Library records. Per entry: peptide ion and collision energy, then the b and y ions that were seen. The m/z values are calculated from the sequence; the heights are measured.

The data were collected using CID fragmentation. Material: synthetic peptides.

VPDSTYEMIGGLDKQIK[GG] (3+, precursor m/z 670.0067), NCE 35
1. 874.432 (100) b16^2
2. 261.156 (93) y1
3. 906.446 (90) y15^2
4. 745.420 (60) y5
5. 923.382 (60) b8
6. 972.547 (60) y8
7. 817.890 (50) b15^2
8. 486.777 (47) y8^2
9. 954.972 (40) y16^2
10. 458.267 (27) y7^2
11. 915.526 (27) y7
12. 1036.466 (27) b9
13. 429.756 (23) y6^2
14. 792.341 (23) b7
15. 374.240 (20) y2
16. 630.393 (20) y4
17. 848.932 (20) y14^2
18. 858.504 (20) y6
19. 1150.509 (20) b11
20. 399.187 (10) b4
21. 543.319 (10) y9^2
22. 754.893 (10) y12^2
23. 805.416 (10) y13^2
24. 1093.487 (10) b10
25. 312.155 (7) b3
26. 373.214 (7) y5^2
27. 500.235 (7) b5
28. 502.298 (7) y3
29. 1085.631 (7) y9
30. 1263.593 (3) b12
31. 1378.620 (3) b13
32. 1506.714 (3) b14

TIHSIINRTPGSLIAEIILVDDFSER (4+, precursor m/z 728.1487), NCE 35
1. 909.018 (100) b17^2
2. 681.737 (95) b19^3
3. 965.560 (95) b18^2
4. 644.042 (93) b18^3
5. 867.384 (75) y7
6. 768.316 (72) y6
7. 714.760 (66) b20^3
8. 852.476 (62) b16^2
9. 606.348 (39) b17^3
10. 1022.102 (34) b19^2
11. 980.468 (26) y8
12. 653.289 (22) y5
13. 840.467 (20) b23^3
14. 853.466 (18) y23^3
15. 869.478 (18) b24^3
16. 791.444 (16) b22^3
17. 391.194 (15) y3
18. 538.262 (12) y4
19. 912.492 (12) b25^3
20. 568.653 (11) b16^3
21. 752.436 (9) b14^2
22. 490.738 (8) y8^2
23. 787.954 (7) b15^2
24. 1093.552 (7) y9
25. 304.162 (6) y2
26. 547.280 (6) y9^2
27. 1186.663 (6) b22^2
28. 695.894 (4) b13^2
29. 1071.636 (4) b20^2
30. 525.639 (3) b15^3
31. 639.352 (3) b12^2
32. 434.196 (2) y7^2
33. 518.799 (2) b9^2
34. 668.343 (2) y11^2
35. 711.051 (2) y19^3
36. 749.066 (2) y20^3
37. 786.760 (2) y21^3
38. 860.462 (2) y15^2
39. 1036.590 (2) b9
40. 501.960 (1) b14^3
41. 603.822 (1) y10^2
42. 703.862 (1) y12^2
43. 888.973 (1) y16^2
44. 937.499 (1) y17^2
45. 1129.149 (1) b21^2

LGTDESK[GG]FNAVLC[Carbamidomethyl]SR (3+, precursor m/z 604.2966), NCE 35
1. 535.266 (100) y4
2. 634.334 (48) y5
3. 422.182 (31) y3
4. 638.812 (28) b11^2
5. 589.278 (26) b10^2
6. 705.371 (20) y6
7. 820.888 (11) y13^2
8. 849.399 (11) y14^2
9. 695.354 (9) b12^2
10. 770.365 (9) y12^2
11. 819.414 (9) y7
12. 845.400 (9) b7
13. 483.745 (8) y8^2
14. 516.230 (8) b5
15. 648.330 (7) y10^2
16. 387.187 (6) b4
17. 712.851 (6) y11^2
18. 317.671 (5) y5^2
19. 423.204 (5) b7^2
20. 496.738 (5) b8^2
21. 553.759 (5) b9^2
22. 992.468 (4) b8
23. 262.151 (3) y2
24. 410.211 (3) y7^2
25. 268.136 (2) y4^2
26. 775.369 (2) b13^2
27. 966.483 (2) y8
28. 1177.548 (2) b10
29. 272.160 (1) b3
30. 353.189 (1) y6^2
31. 1106.511 (1) b9

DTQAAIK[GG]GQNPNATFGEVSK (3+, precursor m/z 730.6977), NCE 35
1. 674.828 (100) y13^2
2. 795.897 (86) y14^2
3. 600.299 (31) b6
4. 852.439 (30) y15^2
5. 525.267 (28) y10^2
6. 582.288 (27) y11^2
7. 842.437 (23) b7
8. 887.958 (23) y16^2
9. 666.346 (20) y6
10. 487.215 (17) b5
11. 923.476 (15) y17^2
12. 1049.526 (14) y10
13. 767.393 (9) y7
14. 416.178 (8) b4
15. 1141.560 (8) b10
16. 712.350 (7) b13^2
17. 838.430 (6) y8
18. 519.277 (5) y5
19. 978.974 (5) b18^2
20. 1027.517 (5) b9
21. 571.283 (4) b10^2
22. 987.506 (4) y18^2
23. 1163.569 (4) y11
24. 646.318 (3) y12^2
25. 676.831 (3) b12^2
26. 333.213 (2) y3
27. 345.140 (2) b3
28. 514.262 (2) b9^2
29. 899.458 (2) b8
30. 952.473 (2) y9
31. 762.874 (1) b14^2
32. 836.408 (1) b15^2
33. 929.440 (1) b17^2

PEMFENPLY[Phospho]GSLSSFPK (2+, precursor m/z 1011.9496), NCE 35
1. 1275.602 (100) y11
2. 1389.645 (45) y12
3. 822.436 (38) y8
4. 748.297 (22) b6
5. 1201.464 (18) b9
6. 1065.465 (17) y9
7. 634.254 (16) b5
8. 958.434 (12) b8
9. 963.423 (12) y16^2
10. 1665.756 (11) y14
11. 565.298 (10) y5
12. 898.902 (8) y15^2
13. 765.414 (6) y7
14. 1178.549 (6) y10
15. 1258.485 (6) b10
16. 358.143 (5) b3
17. 505.212 (5) b4
18. 678.382 (5) y6
19. 1779.734 (5) b15
20. 391.234 (4) y3
21. 478.266 (4) y4
22. 1458.601 (4) b12
23. 1518.688 (4) y13
24. 638.305 (2) y11^2
25. 833.382 (2) y14^2
26. 845.350 (2) b7
27. 1345.517 (2) b11
28. 1545.633 (2) b13
29. 1796.797 (2) y15
30. 695.326 (1) y12^2

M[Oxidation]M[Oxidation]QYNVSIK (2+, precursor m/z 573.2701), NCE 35
1. 851.462 (100) y7
2. 347.229 (79) y3
3. 723.404 (79) y6
4. 799.311 (41) b6
5. 295.078 (31) b2
6. 560.340 (31) y5
7. 446.297 (21) y4
8. 999.427 (17) b8
9. 423.137 (14) b3
10. 586.200 (10) b4
11. 700.243 (10) b5
12. 886.343 (10) b7
13. 260.197 (7) y2
14. 998.498 (7) y8
15. 426.235 (3) y7^2

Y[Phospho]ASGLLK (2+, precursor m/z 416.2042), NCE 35
1. 517.334 (100) y5
2. 315.074 (38) b2
3. 685.296 (38) b6
4. 215.655 (36) y4^2
5. 260.197 (32) y2
6. 572.212 (27) b5
7. 430.302 (17) y4
8. 147.113 (15) y1
9. 402.106 (9) b3
10. 588.372 (6) y6
11. 373.281 (5) y3
12. 459.128 (2) b4

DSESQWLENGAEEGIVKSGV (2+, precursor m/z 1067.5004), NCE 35
1. 1288.638 (100) y13
2. 1159.595 (87) y12
3. 1401.722 (76) y14
4. 1744.766 (62) b16
5. 489.303 (61) y5
6. 1045.552 (58) y11
7. 1645.698 (54) b15
8. 390.235 (51) y4
9. 917.494 (44) y9
10. 846.363 (42) b7
11. 975.405 (42) b8
12. 1587.801 (42) y15
13. 788.451 (41) y8
14. 659.409 (40) y7
15. 733.279 (31) b6
16. 980.450 (26) b18^2
17. 1009.987 (26) y19^2
18. 1475.592 (26) b13
19. 1217.507 (25) b11
20. 1346.550 (25) b12
21. 1008.961 (23) b19^2
22. 988.531 (17) y10
23. 901.950 (15) y17^2
24. 1089.448 (12) b9
25. 1532.614 (11) b14
26. 547.199 (10) b5
27. 966.471 (10) y18^2
28. 1146.470 (10) b10
29. 602.387 (7) y6
30. 858.434 (7) y16^2
31. 794.404 (5) y15^2
32. 419.141 (4) b4
33. 936.934 (4) b17^2
34. 1872.861 (3) b17
35. 332.109 (2) b3
36. 1715.860 (2) y16
37. 644.823 (1) y13^2
38. 1802.892 (1) y17

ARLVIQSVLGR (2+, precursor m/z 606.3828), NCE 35
1. 984.620 (100) y9
2. 553.382 (99) b5
3. 772.468 (70) y7
4. 871.536 (56) y8
5. 867.541 (55) b8
6. 531.325 (39) y5
7. 659.383 (39) y6
8. 1037.647 (33) b10
9. 570.864 (32) y10^2
10. 980.625 (27) b9
11. 681.441 (22) b6
12. 768.473 (19) b7
13. 228.146 (16) b2
14. 345.224 (12) y3
15. 490.816 (11) b9^2
16. 440.298 (9) b4
17. 444.293 (9) y4
18. 341.230 (8) b3
19. 492.814 (8) y9^2
20. 232.140 (6) y2
21. 519.327 (6) b10^2
22. 175.119 (5) y1
23. 384.740 (5) b7^2
24. 330.195 (3) y6^2
25. 434.274 (2) b8^2
26. 436.272 (2) y8^2
27. 386.737 (1) y7^2

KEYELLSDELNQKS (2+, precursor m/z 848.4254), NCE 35
1. 920.432 (100) y8
2. 776.419 (99) b6
3. 978.478 (64) b8
4. 1033.516 (63) y9
5. 1220.604 (58) b10
6. 718.373 (51) y6
7. 1462.706 (47) b12
8. 663.335 (39) b5
9. 1146.600 (39) y10
10. 1107.520 (31) b9
11. 1334.647 (30) b11
12. 1438.706 (29) y12
13. 1567.749 (20) y13
14. 795.904 (19) b13^2
15. 833.400 (18) y7
16. 476.246 (17) y4
17. 589.330 (17) y5
18. 863.451 (17) b7
19. 1275.643 (16) y11
20. 719.857 (15) y12^2
21. 550.251 (13) b4
22. 638.325 (10) y11^2
23. 731.857 (9) b12^2
24. 610.806 (8) b10^2
25. 421.208 (7) b3
26. 667.827 (5) b11^2
27. 784.378 (5) y13^2
28. 258.145 (4) b2
29. 362.203 (4) y3
30. 517.262 (4) y9^2
31. 554.264 (3) b9^2
32. 460.720 (2) y8^2
33. 489.743 (2) b8^2
34. 432.229 (1) b7^2

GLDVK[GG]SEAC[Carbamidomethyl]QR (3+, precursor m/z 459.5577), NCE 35
1. 603.780 (100) y9^2
2. 496.733 (22) y7^2
3. 546.267 (16) y8^2
4. 375.664 (9) y6^2
5. 534.245 (8) y4
6. 171.113 (7) b2
7. 286.140 (5) b3
8. 357.693 (4) b6^2
9. 385.208 (4) b4
10. 422.214 (4) b7^2
11. 627.346 (4) b5
12. 303.178 (2) y2
13. 750.320 (2) y6
14. 267.626 (1) y4^2
15. 537.748 (1) b9^2